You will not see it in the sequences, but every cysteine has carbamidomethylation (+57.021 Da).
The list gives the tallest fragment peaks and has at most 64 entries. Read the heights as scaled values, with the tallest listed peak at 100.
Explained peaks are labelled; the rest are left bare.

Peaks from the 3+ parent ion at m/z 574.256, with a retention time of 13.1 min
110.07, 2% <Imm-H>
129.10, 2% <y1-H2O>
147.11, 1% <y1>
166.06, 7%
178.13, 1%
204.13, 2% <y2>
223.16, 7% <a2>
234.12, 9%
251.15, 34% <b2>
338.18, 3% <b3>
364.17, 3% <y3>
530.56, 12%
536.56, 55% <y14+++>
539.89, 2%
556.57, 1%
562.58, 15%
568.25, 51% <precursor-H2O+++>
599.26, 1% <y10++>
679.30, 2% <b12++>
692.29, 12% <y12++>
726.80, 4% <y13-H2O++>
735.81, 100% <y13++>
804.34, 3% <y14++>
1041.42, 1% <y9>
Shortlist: {"LHSGERPYACGECGK": "confident, 99%"}
Modifications: only the fixed ones
Formula: C70H109N23O24S2
Monoisotopic mass: 1719.7457 Da
Matched intensity: 86%
Bonds covered: 8 of 14
Measured neutral mass: 1719.746 Da

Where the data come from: Recorded for this sample: run type: standard. The method of fragmentation was HCD. Origin: chemical peptide synthesis.